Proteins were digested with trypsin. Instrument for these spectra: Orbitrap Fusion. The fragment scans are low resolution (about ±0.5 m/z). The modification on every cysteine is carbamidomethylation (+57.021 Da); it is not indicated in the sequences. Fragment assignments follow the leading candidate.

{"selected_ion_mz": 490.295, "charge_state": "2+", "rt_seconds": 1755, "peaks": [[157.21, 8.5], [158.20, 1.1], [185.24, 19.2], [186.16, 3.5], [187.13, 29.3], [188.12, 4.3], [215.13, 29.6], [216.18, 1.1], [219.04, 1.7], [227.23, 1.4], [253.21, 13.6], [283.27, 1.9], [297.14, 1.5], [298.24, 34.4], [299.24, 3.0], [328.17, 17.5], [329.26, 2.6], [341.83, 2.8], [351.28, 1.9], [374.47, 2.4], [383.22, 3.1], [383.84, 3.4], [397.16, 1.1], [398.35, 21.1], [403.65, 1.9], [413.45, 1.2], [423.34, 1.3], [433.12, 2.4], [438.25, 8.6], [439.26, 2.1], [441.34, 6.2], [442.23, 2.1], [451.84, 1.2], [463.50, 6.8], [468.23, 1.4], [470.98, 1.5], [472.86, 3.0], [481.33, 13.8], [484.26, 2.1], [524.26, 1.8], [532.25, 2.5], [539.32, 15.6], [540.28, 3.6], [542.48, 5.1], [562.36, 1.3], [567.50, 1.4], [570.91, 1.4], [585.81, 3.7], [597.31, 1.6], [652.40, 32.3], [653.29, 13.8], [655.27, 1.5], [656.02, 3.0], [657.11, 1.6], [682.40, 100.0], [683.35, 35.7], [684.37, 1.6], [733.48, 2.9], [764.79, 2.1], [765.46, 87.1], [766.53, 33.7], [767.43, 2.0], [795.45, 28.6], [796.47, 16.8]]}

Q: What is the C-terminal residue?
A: It is lysine (K).

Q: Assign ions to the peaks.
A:
187.13 a2 or y2-NH3
215.13 b2
328.17 b3
383.22 y7 2+
438.25 y4
439.26 y4 iso1
441.34 b4
442.23 b4 iso1
481.33 prec-H2O 2+
539.32 y5
540.28 y5 iso1
542.48 b5
652.40 y6
653.29 y6 iso1
765.46 y7
766.53 y7 iso1

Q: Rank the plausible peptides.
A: {"TLILTSFGK": "99%"}

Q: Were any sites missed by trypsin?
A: None present.

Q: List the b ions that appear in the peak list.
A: b2, b3, b4 and b5.

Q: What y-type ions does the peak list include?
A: y4, y5, y6 and y7.